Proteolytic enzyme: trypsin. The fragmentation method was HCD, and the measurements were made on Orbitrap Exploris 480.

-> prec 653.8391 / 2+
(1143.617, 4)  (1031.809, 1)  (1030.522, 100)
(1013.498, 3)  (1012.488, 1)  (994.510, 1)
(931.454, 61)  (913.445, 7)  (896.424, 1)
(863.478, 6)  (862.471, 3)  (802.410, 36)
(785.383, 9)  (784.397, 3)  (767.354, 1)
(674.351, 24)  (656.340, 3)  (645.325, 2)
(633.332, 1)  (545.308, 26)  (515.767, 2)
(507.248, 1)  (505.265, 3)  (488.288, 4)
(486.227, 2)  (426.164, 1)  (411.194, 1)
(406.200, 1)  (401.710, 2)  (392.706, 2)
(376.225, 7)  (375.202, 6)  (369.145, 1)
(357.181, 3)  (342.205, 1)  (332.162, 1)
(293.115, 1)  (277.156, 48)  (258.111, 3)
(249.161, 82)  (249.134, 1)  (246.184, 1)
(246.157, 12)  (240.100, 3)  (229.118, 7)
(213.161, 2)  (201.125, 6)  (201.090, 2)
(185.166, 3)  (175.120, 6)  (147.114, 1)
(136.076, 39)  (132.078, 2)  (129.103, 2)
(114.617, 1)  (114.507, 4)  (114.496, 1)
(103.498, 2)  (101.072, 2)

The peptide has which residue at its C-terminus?
R, arginine.

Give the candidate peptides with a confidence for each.
YIVEQEGLEAR
How sure: 0.99

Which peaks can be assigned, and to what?
| m/z | ion |
|---|---|
| 101.07 | immonium Q |
| 136.08 | immonium Y |
| 175.12 | y1 |
| 185.17 | int(IV-CO) |
| 201.09 | int(EA) |
| 201.13 | int(VE-CO) |
| 213.16 | int(IV) |
| 229.12 | int(VE) |
| 240.10 | int(EQ-H2O) |
| 246.16 | y2 |
| 249.16 | a2 |
| 258.11 | int(EQ) |
| 277.16 | b2 |
| 342.21 | int(IVE) |
| 357.18 | int(VEQ) |
| 375.20 | y3 |
| 376.23 | b3 |
| 392.71 | y7-H2O 2+ |
| 401.71 | y7 2+ |
| 488.29 | y4 |
| 505.27 | b4 |
| 507.25 | y9-NH3 2+ |
| 515.77 | y9 2+ |
| 545.31 | y5 |
| 633.33 | b5 |
| 645.33 | prec-NH3 2+ |
| 656.34 | y6-H2O |
| 674.35 | y6 |
| 784.40 | y7-H2O |
| 785.38 | y7-NH3 |
| 802.41 | y7 |
| 913.45 | y8-H2O |
| 931.45 | y8 |
| 1013.50 | y9-NH3 |
| 1030.52 | y9 |
| 1143.62 | y10 |

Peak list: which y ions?
y1, y2, y3, y4, y5, y6, y7, y8, y9 and y10.

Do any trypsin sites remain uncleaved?
It has none.